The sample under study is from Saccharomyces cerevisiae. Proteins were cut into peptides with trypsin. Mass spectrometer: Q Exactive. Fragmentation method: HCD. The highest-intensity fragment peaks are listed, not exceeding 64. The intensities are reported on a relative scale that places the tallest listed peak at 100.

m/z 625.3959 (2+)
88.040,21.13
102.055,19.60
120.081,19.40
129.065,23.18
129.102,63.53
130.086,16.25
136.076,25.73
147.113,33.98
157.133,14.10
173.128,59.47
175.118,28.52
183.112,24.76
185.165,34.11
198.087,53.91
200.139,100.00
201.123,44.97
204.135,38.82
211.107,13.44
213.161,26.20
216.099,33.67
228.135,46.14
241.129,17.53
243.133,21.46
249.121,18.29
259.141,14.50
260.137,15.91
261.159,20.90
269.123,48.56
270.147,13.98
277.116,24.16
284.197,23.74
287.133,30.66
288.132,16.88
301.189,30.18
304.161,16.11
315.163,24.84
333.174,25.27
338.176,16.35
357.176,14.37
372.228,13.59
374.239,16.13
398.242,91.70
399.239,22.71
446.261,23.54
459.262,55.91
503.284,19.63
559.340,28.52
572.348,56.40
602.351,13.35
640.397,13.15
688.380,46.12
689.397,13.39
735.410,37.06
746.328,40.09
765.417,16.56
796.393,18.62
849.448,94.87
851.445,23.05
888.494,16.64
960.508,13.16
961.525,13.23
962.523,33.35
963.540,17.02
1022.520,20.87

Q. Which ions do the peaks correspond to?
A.
88.040  D immonium
129.102  y1-H2O
130.086  y1-NH3
147.113  y1
185.165  a2
204.135  y2
213.161  b2
284.197  b3
301.189  y3
398.242  y4
640.397  b6

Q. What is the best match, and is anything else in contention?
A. {"IVALKDIVPPGK": "99%"}

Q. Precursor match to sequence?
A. Calculated m/z: 625.3976; error: -2.6 ppm.